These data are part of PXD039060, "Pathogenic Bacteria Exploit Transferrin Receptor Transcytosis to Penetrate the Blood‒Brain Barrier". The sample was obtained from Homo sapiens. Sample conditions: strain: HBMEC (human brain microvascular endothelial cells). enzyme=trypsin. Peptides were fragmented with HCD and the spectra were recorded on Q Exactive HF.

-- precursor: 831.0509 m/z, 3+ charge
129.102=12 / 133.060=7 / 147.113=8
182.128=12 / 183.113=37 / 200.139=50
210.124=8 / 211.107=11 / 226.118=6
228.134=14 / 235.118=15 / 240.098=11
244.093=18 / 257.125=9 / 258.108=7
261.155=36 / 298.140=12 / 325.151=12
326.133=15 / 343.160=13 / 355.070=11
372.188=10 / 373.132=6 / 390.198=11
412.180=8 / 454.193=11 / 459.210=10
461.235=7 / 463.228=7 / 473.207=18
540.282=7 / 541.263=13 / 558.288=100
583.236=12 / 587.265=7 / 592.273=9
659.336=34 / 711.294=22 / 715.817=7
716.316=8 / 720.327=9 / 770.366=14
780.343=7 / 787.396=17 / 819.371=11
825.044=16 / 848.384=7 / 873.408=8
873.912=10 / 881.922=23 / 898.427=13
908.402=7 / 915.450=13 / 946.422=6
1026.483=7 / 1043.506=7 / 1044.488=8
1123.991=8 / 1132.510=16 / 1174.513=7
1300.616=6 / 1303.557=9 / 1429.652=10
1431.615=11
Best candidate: QVDQEEPHVEEQQQQTPAENK
Probability: 99%
Calculated mass: 2490.1259 Da
Matched intensity: 84%
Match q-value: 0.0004
Protein: Heat shock 70 kDa protein 4 (HSPA4, P34932)
Position in protein: 523-543
Organism: Homo sapiens
Neutral mass: 2490.131 Da
Order taken from the database: Q1-V2, Q4-E6, P7-V9, E11-Q12
Assignments: y1-H2O 129.102 | y1 147.113 | a2 200.139 | b2-H2O 210.124 | b2-NH3 211.107 | b2 228.134 | int PH 235.118 | int QE-H2O 240.098 | int DQ 244.093 | int QQ 257.125 | int QE 258.108 | y2 261.155 | int PAE 298.140 | b3-H2O 325.151 | b3-NH3 326.133 | b3 343.160 | y3-H2O 372.188 | int DQE 373.132 | y3 390.198 | int PAEN 412.180 | b4-NH3 454.193 | y4 461.235 | int EPHV 463.228 | b8-H2O++ 473.207 | y5-H2O 540.282 | y5-NH3 541.263 | y5 558.288 | b5-NH3 583.236 | b10-H2O++ 587.265 | int PHVEE 592.273 | y6 659.336 | b6-H2O 711.294 | b12-H2O++ 715.817 | b12-H2O++ 13C 716.316 | int PHVEEQ 720.327 | y7-NH3 770.366 | y7 787.396 | p-H2O+++ 825.044 | y15-NH3++ 873.408 | y15-NH3++ 13C 873.912 | y15++ 881.922 | y8-NH3 898.427 | y8 915.450 | y9-NH3 1026.483 | y9 1043.506 | y19-NH3++ 1123.991 | y19++ 1132.510 | y11 1300.616 | y12 1429.652 | b12-NH3 1431.615